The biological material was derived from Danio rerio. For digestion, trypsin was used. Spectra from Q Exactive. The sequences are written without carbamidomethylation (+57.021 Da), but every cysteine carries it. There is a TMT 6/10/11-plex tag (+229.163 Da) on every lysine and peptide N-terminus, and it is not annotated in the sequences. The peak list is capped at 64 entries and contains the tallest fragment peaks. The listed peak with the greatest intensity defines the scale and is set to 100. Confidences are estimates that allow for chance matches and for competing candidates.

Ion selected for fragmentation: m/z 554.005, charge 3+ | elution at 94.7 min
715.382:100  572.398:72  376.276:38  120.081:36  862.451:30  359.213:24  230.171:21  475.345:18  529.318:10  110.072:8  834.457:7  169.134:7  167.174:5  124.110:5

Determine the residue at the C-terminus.
The residue is lysine (K).

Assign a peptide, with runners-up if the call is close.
{"EIGADFLLPVK": 0.99}

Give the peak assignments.
imm F (120.081), tag ion (230.171), b1 (359.213), y1 (376.276), y2 (475.345), b3 (529.318), y3 (572.398), b5 (715.382), a6 (834.457), b6 (862.451)